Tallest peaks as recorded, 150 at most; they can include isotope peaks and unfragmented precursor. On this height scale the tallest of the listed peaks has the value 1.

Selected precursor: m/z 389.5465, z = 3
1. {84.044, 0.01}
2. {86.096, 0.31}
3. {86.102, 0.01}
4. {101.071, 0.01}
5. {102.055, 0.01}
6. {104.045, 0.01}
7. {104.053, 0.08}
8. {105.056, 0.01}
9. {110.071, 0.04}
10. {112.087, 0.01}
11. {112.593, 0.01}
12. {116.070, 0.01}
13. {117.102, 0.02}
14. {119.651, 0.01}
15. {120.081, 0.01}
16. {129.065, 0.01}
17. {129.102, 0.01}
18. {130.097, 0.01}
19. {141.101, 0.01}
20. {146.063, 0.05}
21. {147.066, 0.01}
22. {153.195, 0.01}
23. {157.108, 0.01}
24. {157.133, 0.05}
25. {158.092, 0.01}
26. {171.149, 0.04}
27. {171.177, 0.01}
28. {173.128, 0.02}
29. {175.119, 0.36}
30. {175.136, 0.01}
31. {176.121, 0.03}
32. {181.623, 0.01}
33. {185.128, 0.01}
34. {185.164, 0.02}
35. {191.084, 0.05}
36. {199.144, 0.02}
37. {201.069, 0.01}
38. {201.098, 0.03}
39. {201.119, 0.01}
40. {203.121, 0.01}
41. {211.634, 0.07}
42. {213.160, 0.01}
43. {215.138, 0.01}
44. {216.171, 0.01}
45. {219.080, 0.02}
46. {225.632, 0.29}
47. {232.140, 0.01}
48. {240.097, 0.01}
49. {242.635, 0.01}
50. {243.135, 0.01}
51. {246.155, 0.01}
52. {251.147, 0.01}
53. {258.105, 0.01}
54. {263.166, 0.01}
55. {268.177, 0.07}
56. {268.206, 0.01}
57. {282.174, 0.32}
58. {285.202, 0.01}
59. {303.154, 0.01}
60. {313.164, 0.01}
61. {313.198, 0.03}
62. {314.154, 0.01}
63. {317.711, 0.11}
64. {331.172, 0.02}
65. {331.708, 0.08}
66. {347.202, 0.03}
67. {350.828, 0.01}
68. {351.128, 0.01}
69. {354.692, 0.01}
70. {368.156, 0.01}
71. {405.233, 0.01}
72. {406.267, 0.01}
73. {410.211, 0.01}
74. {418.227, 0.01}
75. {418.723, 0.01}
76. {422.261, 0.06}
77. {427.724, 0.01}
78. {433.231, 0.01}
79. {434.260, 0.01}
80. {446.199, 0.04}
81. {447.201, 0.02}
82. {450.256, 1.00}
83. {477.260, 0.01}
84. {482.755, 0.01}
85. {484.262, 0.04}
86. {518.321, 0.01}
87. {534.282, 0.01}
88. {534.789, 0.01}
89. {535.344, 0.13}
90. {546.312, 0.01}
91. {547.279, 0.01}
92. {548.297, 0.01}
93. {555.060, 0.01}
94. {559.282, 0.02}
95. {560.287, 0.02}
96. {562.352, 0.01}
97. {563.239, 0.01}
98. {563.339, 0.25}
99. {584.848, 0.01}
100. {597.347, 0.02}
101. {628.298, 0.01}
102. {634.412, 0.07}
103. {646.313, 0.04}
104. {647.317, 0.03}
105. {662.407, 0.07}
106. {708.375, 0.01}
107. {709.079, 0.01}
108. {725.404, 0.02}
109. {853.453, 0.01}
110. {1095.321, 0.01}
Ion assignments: 175.12: y1 +R, 246.16: y2 +A, 347.20: y3 +T, 484.26: y4 +H, 242.64: y4++, 597.35: y5 +L, 725.40: y6 +Q, 548.30: y9++ +LEQ, 185.13: b2 +AL, 157.11: y1-H2O, 158.09: y1-NH3, 708.38: y6-NH3, 354.69: y6-NH3++, 418.23: y7-H2O++, 418.72: y7-NH3++, 482.76: y8-H2O++, 157.13: a2, 84.04: imm E-H2O, 86.10: imm L/I, 101.07: imm Q, 102.06: imm E, 110.07: imm H, 112.09: imm R-NH3, 176.12: y1 isotope
Call: ALEQQLHTAR [0.99]
Modifications: none
Theoretical neutral mass: 1165.6204 Da
Explained intensity: 22%
Bond coverage: 8 of 9
Peptide ends: one end was not made by the enzyme

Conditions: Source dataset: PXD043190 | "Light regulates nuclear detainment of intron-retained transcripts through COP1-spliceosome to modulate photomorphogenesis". The analysed material came from Arabidopsis thaliana. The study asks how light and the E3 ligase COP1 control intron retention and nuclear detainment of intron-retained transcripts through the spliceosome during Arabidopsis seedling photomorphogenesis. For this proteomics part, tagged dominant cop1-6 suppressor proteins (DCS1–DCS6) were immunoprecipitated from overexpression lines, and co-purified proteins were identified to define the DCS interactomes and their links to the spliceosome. Sample details: genotype: DCS2 overexpression (YFP tag); treatment: immunoprecipitation bait DCS2 (YFP tag). Digested with trypsin. Peptides were fragmented with HCD and the spectra were recorded on Orbitrap Fusion.